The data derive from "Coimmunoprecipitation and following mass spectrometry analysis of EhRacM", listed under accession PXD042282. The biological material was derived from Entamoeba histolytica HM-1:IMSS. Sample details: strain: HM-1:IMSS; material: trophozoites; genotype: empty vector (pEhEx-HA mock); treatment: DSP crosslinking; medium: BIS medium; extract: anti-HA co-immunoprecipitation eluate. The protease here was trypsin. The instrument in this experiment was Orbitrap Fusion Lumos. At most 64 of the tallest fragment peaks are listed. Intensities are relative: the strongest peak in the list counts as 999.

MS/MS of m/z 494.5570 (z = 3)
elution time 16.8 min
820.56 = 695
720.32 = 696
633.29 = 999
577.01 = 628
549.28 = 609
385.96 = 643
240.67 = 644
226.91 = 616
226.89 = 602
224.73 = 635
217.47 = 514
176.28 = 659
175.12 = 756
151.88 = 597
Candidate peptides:
1. KIEM[Oxidation]DESNNETR (probable, 90%)
Share of listed intensity explained: 26%
Observed mass: 1480.649 Da
Residues whose order the peaks leave open: K1-D5, S7-T11
Peak annotations: y1 +R at 175.12, y6 at 720.32, b5 at 633.29